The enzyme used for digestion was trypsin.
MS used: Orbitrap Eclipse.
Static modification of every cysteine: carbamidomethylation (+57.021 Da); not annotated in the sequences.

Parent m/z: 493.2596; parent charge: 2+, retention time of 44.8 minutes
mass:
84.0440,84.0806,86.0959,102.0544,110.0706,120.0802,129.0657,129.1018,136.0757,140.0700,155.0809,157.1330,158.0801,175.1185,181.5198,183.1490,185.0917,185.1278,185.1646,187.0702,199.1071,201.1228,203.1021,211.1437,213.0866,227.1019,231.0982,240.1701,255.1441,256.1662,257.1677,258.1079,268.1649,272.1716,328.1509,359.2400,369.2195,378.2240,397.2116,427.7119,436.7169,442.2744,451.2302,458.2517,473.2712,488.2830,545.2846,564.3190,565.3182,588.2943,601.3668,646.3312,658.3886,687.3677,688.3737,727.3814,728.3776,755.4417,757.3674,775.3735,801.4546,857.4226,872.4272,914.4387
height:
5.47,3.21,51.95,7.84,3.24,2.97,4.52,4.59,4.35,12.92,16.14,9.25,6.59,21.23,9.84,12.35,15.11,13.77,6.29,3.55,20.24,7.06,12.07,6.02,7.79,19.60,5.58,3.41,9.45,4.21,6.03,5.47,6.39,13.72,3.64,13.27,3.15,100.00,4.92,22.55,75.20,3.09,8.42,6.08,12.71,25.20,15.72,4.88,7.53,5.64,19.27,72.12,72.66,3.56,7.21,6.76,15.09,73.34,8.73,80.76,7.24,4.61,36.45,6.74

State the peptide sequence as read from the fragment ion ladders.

Converting the precursor at m/z 493.2596 (2+) to neutral mass gives 984.505 Da.

y series from the C-terminal end, starting value H2O + H+ (19.018):
y1 175.1185: +156.1007 = R
y2 272.1716: +97.0531 = P
y3 458.2517: +186.0801 = W
y4 545.2846: +87.0329 = S
y5 646.3312: +101.0466 = T
y6 775.3735: +129.0423 = E
y7 872.4272: +97.0537 = P
From the last y ion to the whole peptide (MH+): 113.08 = L/I

Peptide matched to the spectrum: LPETSWPR, computed mass 984.503 Da. Caveat: nothing in these steps tells L from I.

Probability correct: 0.99
Matched peaks: 175.1185 -> y1, 272.1716 -> y2, 458.2517 -> y3, 545.2846 -> y4, 646.3312 -> y5, 775.3735 -> y6, 872.4272 -> y7, 436.7169 -> y7++, 211.1437 -> b2, 255.1441 -> y2-NH3, 757.3674 -> y6-H2O, 427.7119 -> y7-H2O++, 183.1490 -> a2, 199.1071 -> internal-PE-CO, 227.1019 -> internal-PE, 84.0440 -> E-H2O immonium, 86.0959 -> L/I immonium, 102.0544 -> E immonium
Further peaks fit a co-eluting peptide: ETPGLEALR (2+), giving 231.0982 -> b2, 328.1509 -> b3, 359.2400 -> y3, 488.2830 -> y4, 601.3668 -> y5, 658.3886 -> y6, 755.4417 -> y7